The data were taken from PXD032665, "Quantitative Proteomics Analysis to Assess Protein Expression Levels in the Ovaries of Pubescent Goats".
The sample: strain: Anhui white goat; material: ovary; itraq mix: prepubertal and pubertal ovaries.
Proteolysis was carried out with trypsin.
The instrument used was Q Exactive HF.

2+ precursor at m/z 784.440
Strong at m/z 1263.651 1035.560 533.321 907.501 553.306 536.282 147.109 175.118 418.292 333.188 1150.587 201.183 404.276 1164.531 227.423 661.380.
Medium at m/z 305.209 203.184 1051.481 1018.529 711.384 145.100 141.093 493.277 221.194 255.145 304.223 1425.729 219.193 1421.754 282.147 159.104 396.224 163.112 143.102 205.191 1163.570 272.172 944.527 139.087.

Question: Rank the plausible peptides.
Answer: (+304.21)-LDQPVSAPPSPR
Confidence in the match: confident, 99%
Other possibilities: none

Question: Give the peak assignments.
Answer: 175.12 y1, 255.15 y2-NH3, 272.17 y2, 282.15 int PPS, 305.21 whole tag, 418.29 b1, 533.32 b2, 536.28 y5-NH3, 553.31 y5, 661.38 b3, 711.38 y7, 907.50 y9, 944.53 b6, 1018.53 y10-NH3, 1035.56 y10, 1150.59 y11